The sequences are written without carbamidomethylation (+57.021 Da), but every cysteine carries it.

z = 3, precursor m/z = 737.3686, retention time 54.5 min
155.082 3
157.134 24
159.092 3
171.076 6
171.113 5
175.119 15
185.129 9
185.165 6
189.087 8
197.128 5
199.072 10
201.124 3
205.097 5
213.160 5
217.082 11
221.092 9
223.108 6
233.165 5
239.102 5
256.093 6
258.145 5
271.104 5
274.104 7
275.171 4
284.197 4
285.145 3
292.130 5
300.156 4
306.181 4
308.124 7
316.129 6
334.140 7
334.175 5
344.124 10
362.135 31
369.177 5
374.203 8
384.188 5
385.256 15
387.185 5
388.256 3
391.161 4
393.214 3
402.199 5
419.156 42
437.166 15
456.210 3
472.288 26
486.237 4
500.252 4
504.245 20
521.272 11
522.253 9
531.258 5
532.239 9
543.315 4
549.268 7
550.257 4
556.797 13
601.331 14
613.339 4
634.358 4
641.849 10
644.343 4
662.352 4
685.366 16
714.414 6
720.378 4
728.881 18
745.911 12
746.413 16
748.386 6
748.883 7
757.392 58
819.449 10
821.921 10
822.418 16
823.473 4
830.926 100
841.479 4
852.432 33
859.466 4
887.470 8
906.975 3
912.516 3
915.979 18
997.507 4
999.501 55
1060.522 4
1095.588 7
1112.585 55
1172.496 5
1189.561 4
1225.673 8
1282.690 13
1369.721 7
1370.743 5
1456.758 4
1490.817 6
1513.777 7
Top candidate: ESYGIFGSSGILFNHESPLR
Certainty: 99%
Alternatives: none found
PTMs: none; Elemental formula: C100H148N26O31; Monoisotopic mass: 2209.0804 Da; Cleavages seen: 16 of 19; Organism: Cupriavidus necator; Precursor neutral mass: 2209.084 Da; Order not fixed by the main ion series: E1-S2, N14-H15, P18-L19
Interpreted peaks: {"171.113": "internal GI", "175.119": "y1", "189.087": "a2", "199.072": "b2-H2O", "205.097": "internal FG", "217.082": "b2", "221.092": "internal YG", "258.145": "internal SGI", "284.197": "internal GIL", "292.130": "internal FGS", "308.124": "internal SYG", "334.175": "internal YGI", "362.135": "b3-H2O", "385.256": "y3", "419.156": "b4-H2O", "437.166": "b4", "472.288": "y4", "500.252": "y8++", "522.253": "a5", "532.239": "b5-H2O", "550.257": "b5", "556.797": "y9++", "601.331": "y5", "613.339": "y10++", "641.849": "y11++", "685.366": "y12++", "720.378": "y6-H2O", "728.881": "y13++", "748.386": "y14-H2O++", "748.883": "y14-NH3++", "757.392": "y14++", "821.921": "y15-H2O++", "822.418": "y15-NH3++", "830.926": "y15++", "852.432": "y7", "887.470": "y16++", "906.975": "y17-H2O++", "915.979": "y17++", "997.507": "y18++", "999.501": "y8", "1112.585": "y9", "1225.673": "y10", "1282.690": "y11", "1369.721": "y12", "1456.758": "y13", "1513.777": "y14"}

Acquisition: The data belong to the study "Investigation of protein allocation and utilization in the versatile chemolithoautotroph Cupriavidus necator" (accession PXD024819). Material from Cupriavidus necator H16 was analysed. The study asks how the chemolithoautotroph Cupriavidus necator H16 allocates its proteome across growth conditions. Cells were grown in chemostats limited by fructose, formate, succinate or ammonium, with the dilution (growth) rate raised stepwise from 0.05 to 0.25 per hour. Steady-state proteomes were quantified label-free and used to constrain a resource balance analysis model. Experimental condition: strain: H16 (DSM 428); genome: GCA_000009285.2; material: whole cells; setting: chemostat steady state; medium: minimal medium, ammonium limitation (fructose carbon source); dilution rate: 0.25 per hour. Cleavage enzyme: trypsin. Instrument = Q Exactive HF; fragmentation = HCD.